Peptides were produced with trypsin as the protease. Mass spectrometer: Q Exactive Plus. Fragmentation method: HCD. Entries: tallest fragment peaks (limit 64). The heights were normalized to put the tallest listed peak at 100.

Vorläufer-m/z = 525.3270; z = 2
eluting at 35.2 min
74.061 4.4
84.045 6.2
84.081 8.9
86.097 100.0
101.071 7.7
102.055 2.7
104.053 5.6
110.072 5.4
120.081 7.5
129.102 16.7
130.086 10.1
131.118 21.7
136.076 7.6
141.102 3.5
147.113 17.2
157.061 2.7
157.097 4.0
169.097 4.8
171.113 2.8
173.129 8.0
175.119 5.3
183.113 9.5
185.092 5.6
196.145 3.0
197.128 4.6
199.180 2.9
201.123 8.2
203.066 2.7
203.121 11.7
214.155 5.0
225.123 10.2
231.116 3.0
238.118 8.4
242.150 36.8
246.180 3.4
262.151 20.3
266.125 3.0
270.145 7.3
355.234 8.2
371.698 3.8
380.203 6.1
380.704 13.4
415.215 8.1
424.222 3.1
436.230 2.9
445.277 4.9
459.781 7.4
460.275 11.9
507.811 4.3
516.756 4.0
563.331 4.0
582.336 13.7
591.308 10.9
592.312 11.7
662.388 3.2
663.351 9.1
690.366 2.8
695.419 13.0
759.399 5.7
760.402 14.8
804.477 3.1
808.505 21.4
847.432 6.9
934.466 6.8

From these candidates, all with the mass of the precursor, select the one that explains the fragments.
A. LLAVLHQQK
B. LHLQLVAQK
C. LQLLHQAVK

LQLLHQAVK, option C. Matched ions (b and y): 1 for A, 2 for B and 9 for C.

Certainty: 99%
Labelled peaks:
84.045  immonium Q-NH3
84.081  immonium K-NH3
86.097  immonium L/I
101.071  immonium Q
110.072  immonium H
129.102  y1-H2O
130.086  y1-NH3
147.113  y1
171.113  AV internal
214.155  a2
225.123  b2-NH3
242.150  b2
246.180  y2
266.125  HQ internal
355.234  b3
436.230  HQAV internal
445.277  y4
460.275  y8-NH3²⁺
582.336  y5
695.419  y6
804.477  b7
808.505  y7